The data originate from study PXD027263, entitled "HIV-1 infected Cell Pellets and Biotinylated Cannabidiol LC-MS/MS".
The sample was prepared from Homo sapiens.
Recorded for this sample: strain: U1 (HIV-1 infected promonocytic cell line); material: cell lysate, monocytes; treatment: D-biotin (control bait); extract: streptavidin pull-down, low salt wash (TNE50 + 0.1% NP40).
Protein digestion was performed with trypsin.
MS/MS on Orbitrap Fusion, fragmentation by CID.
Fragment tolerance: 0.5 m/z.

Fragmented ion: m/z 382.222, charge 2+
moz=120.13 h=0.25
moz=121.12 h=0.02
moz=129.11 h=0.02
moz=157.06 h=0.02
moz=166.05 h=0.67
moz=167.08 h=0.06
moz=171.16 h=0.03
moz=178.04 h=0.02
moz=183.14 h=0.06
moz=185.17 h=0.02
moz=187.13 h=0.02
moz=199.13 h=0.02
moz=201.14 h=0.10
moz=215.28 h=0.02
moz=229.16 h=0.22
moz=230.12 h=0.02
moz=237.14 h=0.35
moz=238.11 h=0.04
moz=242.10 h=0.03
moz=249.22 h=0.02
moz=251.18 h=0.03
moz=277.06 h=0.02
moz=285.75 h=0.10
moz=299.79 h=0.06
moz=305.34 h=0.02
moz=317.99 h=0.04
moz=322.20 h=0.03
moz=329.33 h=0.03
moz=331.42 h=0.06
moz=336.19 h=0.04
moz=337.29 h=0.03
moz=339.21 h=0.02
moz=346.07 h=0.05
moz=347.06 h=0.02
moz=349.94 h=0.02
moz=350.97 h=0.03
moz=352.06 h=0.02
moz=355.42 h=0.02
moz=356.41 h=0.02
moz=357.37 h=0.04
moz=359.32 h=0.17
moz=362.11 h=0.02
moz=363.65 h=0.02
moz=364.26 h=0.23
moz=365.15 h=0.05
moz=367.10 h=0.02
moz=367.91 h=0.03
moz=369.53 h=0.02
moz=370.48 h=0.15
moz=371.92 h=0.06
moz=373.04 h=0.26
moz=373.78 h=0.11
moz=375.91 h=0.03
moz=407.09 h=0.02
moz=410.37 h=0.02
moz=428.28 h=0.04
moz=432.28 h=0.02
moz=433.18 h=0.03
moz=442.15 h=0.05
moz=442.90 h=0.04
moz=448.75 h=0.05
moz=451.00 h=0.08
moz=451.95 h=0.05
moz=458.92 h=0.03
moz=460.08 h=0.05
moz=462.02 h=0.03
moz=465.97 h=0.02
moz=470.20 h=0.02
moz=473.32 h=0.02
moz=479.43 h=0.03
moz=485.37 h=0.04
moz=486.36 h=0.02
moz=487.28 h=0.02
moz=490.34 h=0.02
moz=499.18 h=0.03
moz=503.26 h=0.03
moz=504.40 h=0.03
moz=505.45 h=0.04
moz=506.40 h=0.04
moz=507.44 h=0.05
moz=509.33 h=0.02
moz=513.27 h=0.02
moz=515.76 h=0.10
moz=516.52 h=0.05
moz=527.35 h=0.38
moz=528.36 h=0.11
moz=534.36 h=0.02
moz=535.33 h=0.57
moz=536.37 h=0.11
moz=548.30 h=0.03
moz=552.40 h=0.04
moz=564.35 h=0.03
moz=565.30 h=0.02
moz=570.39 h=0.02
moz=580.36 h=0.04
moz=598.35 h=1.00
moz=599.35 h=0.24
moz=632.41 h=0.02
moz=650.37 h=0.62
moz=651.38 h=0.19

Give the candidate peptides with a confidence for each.
IDKAVAF [99%]

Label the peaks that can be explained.
166.05 y1+, 237.14 y2+, 336.19 y3+, 535.33 y5+, 650.37 y6+, 229.16 b2+, 428.28 b4+, 527.35 b5+, 598.35 b6+, 339.21 b3-H2O+, 509.33 b5-H2O+, 580.36 b6-H2O+, 201.14 a2+, 329.33 a3+, 373.04 parent-H2O++, 120.13 immonium F, 528.36 b5+ isotope, 536.37 y5+ isotope, 599.35 b6+ isotope, 651.38 y6+ isotope

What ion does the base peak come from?
That peak, m/z 598.35, is b6+: the first 6 residues (IDKAVA), charge 1+.

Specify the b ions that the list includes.
b2, b4, b5 and b6.

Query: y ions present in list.
y1, y2, y3, y5 and y6.

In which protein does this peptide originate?
Cytochrome b-c1 complex subunit 2, mitochondrial (UQCRC2, P22695), residues 160 to 166.